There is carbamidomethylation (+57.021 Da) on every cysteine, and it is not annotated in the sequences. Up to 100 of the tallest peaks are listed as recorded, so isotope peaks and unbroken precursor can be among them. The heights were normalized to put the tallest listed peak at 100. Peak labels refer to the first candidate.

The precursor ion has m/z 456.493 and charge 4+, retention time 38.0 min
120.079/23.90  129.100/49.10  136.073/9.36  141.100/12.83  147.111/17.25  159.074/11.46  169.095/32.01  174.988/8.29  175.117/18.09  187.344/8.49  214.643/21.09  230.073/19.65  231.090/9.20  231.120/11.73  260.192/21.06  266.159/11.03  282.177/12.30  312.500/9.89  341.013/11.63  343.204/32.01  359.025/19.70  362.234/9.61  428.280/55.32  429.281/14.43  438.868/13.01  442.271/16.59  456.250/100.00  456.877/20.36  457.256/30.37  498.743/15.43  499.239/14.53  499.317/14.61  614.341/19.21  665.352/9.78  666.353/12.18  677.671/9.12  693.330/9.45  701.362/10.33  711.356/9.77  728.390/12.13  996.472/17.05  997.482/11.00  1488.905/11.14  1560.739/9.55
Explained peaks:
| m/z | ion |
|---|---|
| 147.11 | y1 |
| 260.19 | y2 |
| 428.28 | y4 |
| 214.64 | y4^2 |
| 499.32 | y5 |
| 614.34 | y6 |
| 728.39 | y7 |
| 266.16 | b2 |
| 996.47 | b10 |
| 498.74 | b10^2 |
| 129.10 | y1-H2O |
| 711.36 | y7-NH3 |
| 230.07 | int GDG |
| 282.18 | int PAL |
| 429.28 | y4 isotope |
| 997.48 | b10 isotope |
First choice: KHIVGMTGDGVNDAPALK (0.90)
Modified residues: none
Chemical formula: C78H131N23O25S
Calculated monoisotopic mass: 1821.9407 Da
Intensity explained: 39%
Residues the ladder does not order: K1-H2, I3-G10, P15-A16

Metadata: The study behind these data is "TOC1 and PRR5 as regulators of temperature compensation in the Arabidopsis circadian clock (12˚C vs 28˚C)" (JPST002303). The biological source of the sample is Arabidopsis thaliana. The proteins underwent trypsin digestion. These are HCD spectra acquired on Orbitrap Exploris 480.